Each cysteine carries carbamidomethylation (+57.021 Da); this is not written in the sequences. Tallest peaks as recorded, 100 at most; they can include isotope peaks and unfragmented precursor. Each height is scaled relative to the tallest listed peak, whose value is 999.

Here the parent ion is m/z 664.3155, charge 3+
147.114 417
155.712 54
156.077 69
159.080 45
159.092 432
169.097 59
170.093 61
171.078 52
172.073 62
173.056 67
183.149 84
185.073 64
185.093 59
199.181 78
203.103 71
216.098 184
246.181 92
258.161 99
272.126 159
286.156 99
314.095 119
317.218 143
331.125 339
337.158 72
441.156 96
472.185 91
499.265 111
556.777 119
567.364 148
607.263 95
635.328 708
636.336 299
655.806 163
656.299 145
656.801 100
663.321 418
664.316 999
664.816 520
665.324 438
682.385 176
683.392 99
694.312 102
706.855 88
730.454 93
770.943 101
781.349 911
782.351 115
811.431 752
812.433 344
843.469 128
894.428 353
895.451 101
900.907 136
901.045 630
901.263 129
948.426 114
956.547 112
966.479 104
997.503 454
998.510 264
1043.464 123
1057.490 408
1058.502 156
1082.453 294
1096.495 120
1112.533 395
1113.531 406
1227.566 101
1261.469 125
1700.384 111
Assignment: FCKNLTN(+0.98)DWEDHLAVK - very likely; or FCKN(+0.98)LTNDWEDHLAVK - long shot
PTMs: deamidation on N7
Chemical formula: C88H131N23O28S
Matched intensity: 39%
Protein: Heat shock protein HSP 90-alpha A2 (HSP90AA2P, Q14568)
Residues whose order the peaks leave open: F1-T6, H12-L13
Peak labels for the leading candidate:
| m/z | ion |
|---|---|
| 664.32 | p 3+ |
| 811.43 | y7 |
| 997.50 | y8 |
| 159.09 | imm. W |
| 147.11 | y1 |
| 1113.53 | y9 iso1 |
| 1112.53 | y9 |
| 812.43 | y7 iso1 |
| 998.51 | y8 iso1 |
| 682.39 | y6 |
| 655.81 | y11-H2O 2+ |
| 567.36 | y5 |
| 656.30 | y11-NH3 2+ |
| 317.22 | y3 |
| 556.78 | y9 2+ |
| 499.27 | y8 2+ |
| 1227.57 | y10 |
| 656.80 | y11-NH3 2+ iso1 |
| 683.39 | y6 iso1 |
| 246.18 | y2 |

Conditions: The sample was sourced from Homo sapiens. The sample: material: cells; genotype: EGFR S1039A; treatment: EGF; extract: EGFR immunoprecipitate; method: AP-MS, Q Exactive. Spectra were acquired by HCD fragmentation.